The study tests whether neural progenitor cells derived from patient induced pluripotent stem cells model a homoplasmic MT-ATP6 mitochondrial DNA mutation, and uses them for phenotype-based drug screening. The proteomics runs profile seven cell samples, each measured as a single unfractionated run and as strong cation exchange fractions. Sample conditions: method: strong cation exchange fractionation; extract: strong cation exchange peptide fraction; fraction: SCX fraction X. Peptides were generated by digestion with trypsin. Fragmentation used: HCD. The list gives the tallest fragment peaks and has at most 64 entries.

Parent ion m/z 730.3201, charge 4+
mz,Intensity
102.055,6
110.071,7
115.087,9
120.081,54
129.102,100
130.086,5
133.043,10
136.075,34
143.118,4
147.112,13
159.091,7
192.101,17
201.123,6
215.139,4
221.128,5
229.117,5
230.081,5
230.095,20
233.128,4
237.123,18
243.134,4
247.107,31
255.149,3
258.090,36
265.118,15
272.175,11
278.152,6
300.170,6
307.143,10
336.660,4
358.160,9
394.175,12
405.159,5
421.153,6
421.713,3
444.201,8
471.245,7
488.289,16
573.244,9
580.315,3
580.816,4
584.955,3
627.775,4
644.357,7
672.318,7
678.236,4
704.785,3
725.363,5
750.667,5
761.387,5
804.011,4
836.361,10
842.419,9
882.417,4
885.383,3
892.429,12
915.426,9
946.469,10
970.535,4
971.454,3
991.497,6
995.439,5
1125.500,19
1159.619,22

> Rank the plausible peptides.
1. YTFPC(+57.02)PYC(+57.02)PEKNFDQEGLVEHC(+57.02)K, probability 99%

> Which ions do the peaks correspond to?
129.102,y1-H2O
120.081,immonium F
258.090,int. PC(+57.02)
136.075,immonium Y
247.107,b2-H2O
230.095,int. PC(+57.02)-CO
1125.500,y18²⁺
237.123,a2
265.118,b2
147.112,y1
394.175,b3-H2O
307.143,y2
836.361,y20³⁺
133.043,immonium C(cam)
842.419,y7
915.426,y15²⁺
573.244,y4
444.201,y3
672.318,y5
110.071,immonium H
421.153,int. C(+57.02)PY
201.123,int. VE-CO
102.055,immonium E
130.086,y1-NH3
995.439,y16²⁺
229.117,int. VE
405.159,int. FPC(+57.02)
750.667,y18³⁺
804.011,y19³⁺
336.660,y5²⁺
678.236,int. PC(+57.02)PYC(+57.02)
971.454,y8
421.713,y7²⁺
885.383,y21³⁺

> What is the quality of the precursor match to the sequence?
Calc. m/z 730.3200, error +0.1 ppm.

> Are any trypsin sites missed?
Cleavage did not occur after K11; the total is 1.

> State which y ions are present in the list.
y1, y2, y3, y4, y5, y7, y8, y15, y16, y18, y19, y20 and y21.

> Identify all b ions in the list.
b2.